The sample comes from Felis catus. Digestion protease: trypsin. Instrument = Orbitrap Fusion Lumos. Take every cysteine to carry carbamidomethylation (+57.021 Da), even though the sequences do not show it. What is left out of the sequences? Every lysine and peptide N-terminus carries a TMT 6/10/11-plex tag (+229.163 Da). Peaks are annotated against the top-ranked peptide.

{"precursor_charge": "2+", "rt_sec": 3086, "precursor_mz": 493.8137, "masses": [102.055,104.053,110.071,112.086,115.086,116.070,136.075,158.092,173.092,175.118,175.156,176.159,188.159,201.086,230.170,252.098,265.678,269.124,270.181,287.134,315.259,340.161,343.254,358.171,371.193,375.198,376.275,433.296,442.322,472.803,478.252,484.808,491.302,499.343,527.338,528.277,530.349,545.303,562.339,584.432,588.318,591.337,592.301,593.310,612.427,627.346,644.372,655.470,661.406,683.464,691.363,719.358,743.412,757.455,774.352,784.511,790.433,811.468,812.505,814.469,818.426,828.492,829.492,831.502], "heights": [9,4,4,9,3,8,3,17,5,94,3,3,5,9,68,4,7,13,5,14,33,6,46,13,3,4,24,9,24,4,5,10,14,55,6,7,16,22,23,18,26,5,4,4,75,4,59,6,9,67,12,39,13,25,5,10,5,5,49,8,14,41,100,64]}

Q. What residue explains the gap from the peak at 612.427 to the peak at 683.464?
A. The observed gap, 71.037, agrees with the residue mass of alanine (A), 71.037.

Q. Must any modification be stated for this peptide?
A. None to report.

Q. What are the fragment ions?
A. y1 +R = 175.12, y3 +AE = 375.20, y5 +GL = 545.30, y6 +V = 644.37, b1 +I = 343.25, b2 +V = 442.32, b3 +G = 499.34, b4 +L = 612.43, b5 +A = 683.46, b6 +E = 812.51, y1-NH3 = 158.09, y2-NH3 = 287.13, y3-NH3 = 358.17, y5-NH3 = 528.28, y6-NH3 = 627.35, a1 = 315.26, a4 = 584.43, a5 = 655.47, a6 = 784.51, prec-H2O++ = 484.81, internal AE-CO = 173.09, internal AE = 201.09, internal VGL = 270.18, internal GLAE = 371.19, immonium E = 102.06, immonium R-NH3 = 112.09, cleaved tag = 230.17

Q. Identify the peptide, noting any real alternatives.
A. IVGLAER
Posterior probability: 99%

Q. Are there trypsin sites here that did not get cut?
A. No site was missed.

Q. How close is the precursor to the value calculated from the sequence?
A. m/z calculated: 493.8134. Resulting error: +0.5 ppm.

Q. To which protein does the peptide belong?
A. Acyl-CoA dehydrogenase family member 11 (ACAD11, A0ABI8A4X9), residues 640 to 646.

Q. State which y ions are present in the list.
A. y1, y3, y5 and y6.